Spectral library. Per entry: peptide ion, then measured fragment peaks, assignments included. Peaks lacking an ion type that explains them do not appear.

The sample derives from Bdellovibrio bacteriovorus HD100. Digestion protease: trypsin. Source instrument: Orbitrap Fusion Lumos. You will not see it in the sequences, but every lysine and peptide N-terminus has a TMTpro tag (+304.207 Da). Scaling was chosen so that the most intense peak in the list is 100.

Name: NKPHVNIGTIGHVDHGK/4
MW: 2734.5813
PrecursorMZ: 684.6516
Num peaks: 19
305.213 24 cleaved tag
323.202 30 y3^2
380.715 21 y4^2
426.282 41 b2^2
430.249 22 y5^2
451.320 40 y1
498.779 20 y6^2
508.341 100 y2
543.337 38 b4^2
543.840 40 b4^2 isotope
645.398 75 y3
649.896 37 b6^2
680.401 48 parent-NH3^4
706.431 19 b7^2
734.941 22 b8^2
760.424 67 y4
776.469 38 b9-H2O^2
785.463 26 b9^2
870.525 60 b11^2
Conf.: confident, 99%